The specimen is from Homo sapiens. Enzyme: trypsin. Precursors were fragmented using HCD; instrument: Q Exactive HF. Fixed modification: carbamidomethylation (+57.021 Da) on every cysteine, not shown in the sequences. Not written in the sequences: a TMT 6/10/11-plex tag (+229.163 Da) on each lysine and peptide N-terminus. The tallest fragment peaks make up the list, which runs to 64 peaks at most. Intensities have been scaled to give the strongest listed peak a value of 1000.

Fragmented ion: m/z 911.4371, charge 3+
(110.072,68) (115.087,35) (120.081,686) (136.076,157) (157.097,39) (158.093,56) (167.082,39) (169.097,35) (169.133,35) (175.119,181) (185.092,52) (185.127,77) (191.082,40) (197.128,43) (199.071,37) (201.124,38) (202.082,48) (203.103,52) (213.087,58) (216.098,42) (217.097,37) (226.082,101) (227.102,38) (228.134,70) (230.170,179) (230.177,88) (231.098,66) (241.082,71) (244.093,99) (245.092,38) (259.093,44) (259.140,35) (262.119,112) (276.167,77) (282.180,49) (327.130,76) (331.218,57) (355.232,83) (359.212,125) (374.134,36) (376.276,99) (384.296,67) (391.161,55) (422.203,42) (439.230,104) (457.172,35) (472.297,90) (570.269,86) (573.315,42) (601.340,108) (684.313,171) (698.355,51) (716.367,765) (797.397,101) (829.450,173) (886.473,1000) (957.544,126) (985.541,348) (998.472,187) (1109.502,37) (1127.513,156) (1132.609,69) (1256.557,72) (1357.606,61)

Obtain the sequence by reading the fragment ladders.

The 3+ precursor at m/z 911.4371 corresponds to a neutral mass of 2731.289 Da.

The y ladder begins at 19.018 (water plus a proton) and is read from the C-terminus:
y1 175.119: +156.101 = R
y2 276.167: +101.048 = T
y3 439.230: +163.063 = Y
y4 570.269: +131.039 = M
y5 684.313: +114.044 = N
y6 797.397: +113.084 = L/I
y8 998.472: +201.075 = a gap, perhaps N + S
y9 1127.513: +129.041 = E
y10 1256.557: +129.044 = E
y11 1357.606: +101.049 = T
Going from the last y ion to the whole peptide (MH+): 1374.69 = a stretch of undetermined residues

The b-ion series, read from the N-terminus, with a start of 1.007 (one proton):
b1 359.212: +358.205 = E with the terminal +229.16
b2 472.297: +113.085 = L/I
b3 601.340: +129.043 = E
b4 716.367: +115.027 = D
b5 829.450: +113.083 = L/I
b6 886.473: +57.023 = G
b7 985.541: +99.068 = V
b8 1132.609: +147.068 = F

From b 1132.609, y 1357.606 and the neutral mass: 243.09 = a gap, perhaps D + Q, or E + N, or G + W

Together the steps give ELEDLGVF[243.09 Da]TEE[201.075 Da]LNMYTR, with each open stretch written as its mass. Mass does not tell L from I, so L stands for either.

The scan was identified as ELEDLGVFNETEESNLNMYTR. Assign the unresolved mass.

The gap of 243.09 is NE, calculated 243.086.
The gap of 201.075 is SN, calculated 201.075.
The whole peptide comes to 2731.285 Da, against 2731.289 measured.

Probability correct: 0.99
Assignments: {"120.08": "immonium F", "136.08": "immonium Y", "157.10": "internal-GV", "158.09": "y1-NH3", "175.12": "y1", "202.08": "internal-SN", "203.10": "internal-ET-CO", "213.09": "internal-ET-H2O", "216.10": "internal-NE-CO", "226.08": "internal-NE-H2O", "228.13": "internal-NL", "230.17": "cleaved tag", "231.10": "internal-ET", "241.08": "internal-EE-H2O", "244.09": "internal-NE", "259.09": "internal-EE", "259.14": "y2-NH3", "262.12": "internal-FN", "276.17": "y2", "331.22": "a1", "359.21": "b1", "391.16": "internal-FNE", "422.20": "y3-NH3", "439.23": "y3", "472.30": "b2", "570.27": "y4", "601.34": "b3", "684.31": "y5", "698.36": "b4-H2O", "716.37": "b4", "797.40": "y6", "829.45": "b5", "886.47": "b6", "957.54": "a7", "985.54": "b7", "998.47": "y8", "1109.50": "y9-H2O", "1127.51": "y9", "1132.61": "b8", "1256.56": "y10", "1357.61": "y11"}